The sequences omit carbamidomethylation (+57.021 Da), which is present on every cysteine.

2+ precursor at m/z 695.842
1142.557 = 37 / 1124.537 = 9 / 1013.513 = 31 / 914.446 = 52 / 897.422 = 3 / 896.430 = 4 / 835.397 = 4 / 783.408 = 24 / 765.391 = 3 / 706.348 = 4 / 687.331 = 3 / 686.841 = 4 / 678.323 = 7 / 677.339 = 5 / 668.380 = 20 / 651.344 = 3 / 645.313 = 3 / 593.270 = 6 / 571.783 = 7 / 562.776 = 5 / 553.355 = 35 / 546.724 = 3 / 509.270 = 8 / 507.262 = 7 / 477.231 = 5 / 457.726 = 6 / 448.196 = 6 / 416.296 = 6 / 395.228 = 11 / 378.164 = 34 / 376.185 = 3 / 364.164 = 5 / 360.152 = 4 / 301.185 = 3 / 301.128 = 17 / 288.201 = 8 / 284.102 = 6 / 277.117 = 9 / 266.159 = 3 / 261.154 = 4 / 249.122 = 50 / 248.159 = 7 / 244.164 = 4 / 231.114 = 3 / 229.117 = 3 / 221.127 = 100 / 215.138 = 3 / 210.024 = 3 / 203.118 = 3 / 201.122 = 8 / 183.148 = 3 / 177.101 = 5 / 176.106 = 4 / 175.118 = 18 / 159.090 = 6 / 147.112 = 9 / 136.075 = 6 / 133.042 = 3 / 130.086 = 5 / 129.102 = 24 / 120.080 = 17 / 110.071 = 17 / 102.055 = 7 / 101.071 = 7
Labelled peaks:
102.06: imm E
110.07: imm H
120.08: imm F
175.12: y(1)
201.12: internal-EV-CO
221.13: a(2)
229.12: internal-EV
231.11: b(2)-H2O
249.12: b(2)
266.16: internal-HK
277.12: internal-FE
288.20: y(2)
360.15: b(3)-H2O
376.19: internal-FEV
378.16: b(3)
416.30: y(3)
457.73: y(7) 2+
477.23: b(4)
507.26: y(8) 2+
553.36: y(4)
562.78: y(9)-H2O 2+
571.78: y(9) 2+
645.31: y(10) 2+
668.38: y(5)
686.84: precursor-H2O 2+
687.33: precursor-NH3 2+
765.39: y(6)-H2O
783.41: y(6)
896.43: y(7)-H2O
897.42: y(7)-NH3
914.45: y(7)
1013.51: y(8)
1124.54: y(9)-H2O
1142.56: y(9)
Rank 1: TFEVMDDHKLR - confident
Chemical formula: C60H95N17O19S
Monoisotopic mass: 1389.6711 Da
Bonds covered: 10 of 10
Measured neutral mass: 1389.669 Da
Order not shown by the fragments: none

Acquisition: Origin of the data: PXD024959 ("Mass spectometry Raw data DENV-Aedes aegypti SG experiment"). The study covers Aedes aegypti and Dengue virus. Digestion of the proteins employed trypsin.